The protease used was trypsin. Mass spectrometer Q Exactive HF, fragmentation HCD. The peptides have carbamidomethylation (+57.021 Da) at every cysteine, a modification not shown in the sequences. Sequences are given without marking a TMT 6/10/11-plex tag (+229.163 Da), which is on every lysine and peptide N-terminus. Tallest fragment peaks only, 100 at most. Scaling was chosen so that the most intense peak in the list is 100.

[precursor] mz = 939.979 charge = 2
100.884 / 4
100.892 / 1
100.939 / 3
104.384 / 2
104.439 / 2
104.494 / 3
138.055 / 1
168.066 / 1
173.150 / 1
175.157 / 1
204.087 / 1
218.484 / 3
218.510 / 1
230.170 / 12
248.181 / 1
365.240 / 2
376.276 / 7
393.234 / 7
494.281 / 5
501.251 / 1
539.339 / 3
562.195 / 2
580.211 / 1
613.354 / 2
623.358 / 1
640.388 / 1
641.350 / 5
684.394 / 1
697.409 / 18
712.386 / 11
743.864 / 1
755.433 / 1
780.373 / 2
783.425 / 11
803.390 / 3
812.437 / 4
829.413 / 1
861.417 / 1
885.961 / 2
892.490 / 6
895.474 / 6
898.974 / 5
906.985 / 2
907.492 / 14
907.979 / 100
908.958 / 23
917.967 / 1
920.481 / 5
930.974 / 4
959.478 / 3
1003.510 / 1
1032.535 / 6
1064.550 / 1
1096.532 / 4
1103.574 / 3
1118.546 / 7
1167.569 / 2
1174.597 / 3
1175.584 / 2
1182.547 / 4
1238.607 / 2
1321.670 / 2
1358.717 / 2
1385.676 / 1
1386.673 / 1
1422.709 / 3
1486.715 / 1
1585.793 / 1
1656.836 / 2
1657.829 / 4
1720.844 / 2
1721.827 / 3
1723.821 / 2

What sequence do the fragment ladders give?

The precursor, m/z 939.979 with charge state 2+, has neutral mass 1877.943 Da.

y series read C-terminus first; origin at water plus a proton (19.018):
y1 376.276: +357.258 = K(+229.16)
y2 539.339: +163.063 = Y
y3 640.388: +101.049 = T
y4 697.409: +57.021 = G
y5 812.437: +115.028 = D
y6 959.478: +147.041 = M(+15.99)
y7 1096.532: +137.054 = H
y8 1167.569: +71.037 = A
y9 1238.607: +71.038 = A
y10 1385.676: +147.069 = F
y11 1486.715: +101.039 = T
Last y -> MH+ (whole peptide): 392.24 = Y with the terminal +229.16

Take a proton (1.007) as the start and read the b series from the N-terminus:
b1 393.234: +392.227 = Y with the terminal +229.16
b2 494.281: +101.047 = T
b3 641.350: +147.069 = F
b4 712.386: +71.036 = A
b5 783.425: +71.039 = A
b6 920.481: +137.056 = H
b8 1182.547: +262.066 = a gap that could be D + M(+15.99), or M + M

Calculated mass 1877.939 Da; matched peptide YTFAAHM[Oxidation]DGTYK.

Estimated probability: 0.99
Peak annotations:
230.17 → tag ion
365.24 → a1
376.28 → y1
393.23 → b1
494.28 → b2
539.34 → y2
613.35 → a3
623.36 → y3-NH3
640.39 → y3
641.35 → b3
684.39 → a4
697.41 → y4
712.39 → b4
743.86 → y11++
755.43 → a5
783.43 → b5
812.44 → y5
892.49 → a6
895.47 → y6-CH4SO
907.98 → precursor-CH4SO++
920.48 → b6
930.97 → precursor-H2O++
959.48 → y6
1032.54 → y7-CH4SO
1096.53 → y7
1103.57 → y8-CH4SO
1118.55 → b8-CH4SO
1167.57 → y8
1182.55 → b8
1238.61 → y9
1321.67 → y10-CH4SO
1385.68 → y10
1386.67 → y10 13C
1486.72 → y11